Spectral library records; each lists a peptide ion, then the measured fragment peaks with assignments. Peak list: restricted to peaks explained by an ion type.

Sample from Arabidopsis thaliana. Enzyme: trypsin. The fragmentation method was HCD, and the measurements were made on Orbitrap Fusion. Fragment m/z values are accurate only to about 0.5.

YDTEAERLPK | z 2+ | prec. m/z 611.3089
226.2  12 y2-18
244.1  52 y2
251.1  46 a2
279.1  60 b2
357.5  24 y6(2+) or y3
362.2  18 b3-18
380.1  16 b3
472.5  100 y8(2+)
481.2  10 a4
513.4  28 y4
530.0  37 y9(2+)
602.4  18 precursor-18(2+)
642.4  24 y5
713.4  83 y6
714.4  28 y6 isotope
825.5  12 y7-17
842.5  50 y7
843.5  26 y7 isotope
865.4  26 b7
943.5  78 y8
944.6  47 y8 isotope
978.5  36 b8
979.4  16 b8 isotope
1058.5  39 y9
1059.5  25 y9 isotope
Probability correct: 99%

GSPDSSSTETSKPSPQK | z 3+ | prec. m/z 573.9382
372.2  19 y3
501.7  12 y9(2+)
525.9  100 y15(3+)
551.9  22 y10(2+)
556.2  34 y5
567.9  23 precursor-18(3+)
595.4  15 y11(2+)
618.3  10 b7
638.7  13 y12(2+)
682.1  17 y13(2+)
739.8  64 y14(2+)
771.2  16 y7
788.4  54 y15(2+)
1001.3  12 y9
1002.3  9 y9 isotope
1102.5  13 y10
1189.6  10 y11
Probability correct: 99%

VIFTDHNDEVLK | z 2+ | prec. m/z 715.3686
213.1  62 b2
242.1  11 y2-18
260.2  47 y2
359.2  11 y3
360.2  10 b3
485.4  17 y8(2+)
488.4  18 y4
609.3  100 y10(2+)
665.8  26 y11(2+)
706.3  15 precursor-18(2+)
713.3  11 b6
854.5  46 y7
855.6  17 y7 isotope
924.3  8 b8-18
942.4  18 b8
969.5  35 y8
970.4  10 y8 isotope
1053.5  10 b9-18 or y9-17
1070.6  53 y9
1071.4  62 b9
1072.5  51 b9 isotope
1170.5  35 b10
1171.5  22 b10 isotope
1199.6  13 y10-18
1217.6  70 y10
1218.5  46 y10 isotope
1283.5  13 b11
Probability correct: 99%

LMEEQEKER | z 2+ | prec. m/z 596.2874
217.2  63 a2
245.2  22 b2
304.2  7 y2
374.5  8 b3
432.3  12 y3
433.4  2 y3 isotope
465.4  22 y7-18(2+)
474.4  29 y7(2+)
503.3  2 b4
540.0  66 y8(2+)
543.3  2 y4-18
561.5  14 y4
587.6  9 precursor-18(2+)
671.5  3 y5-18
672.4  5 y5-17
689.4  25 y5
690.4  8 y5 isotope
800.4  5 y6-18
818.4  35 y6
819.3  15 y6 isotope
929.4  10 y7-18
947.4  100 y7
948.4  43 y7 isotope
1017.4  3 b8
1060.5  2 y8-18
1078.5  21 y8
1079.5  11 y8 isotope
Probability correct: 99%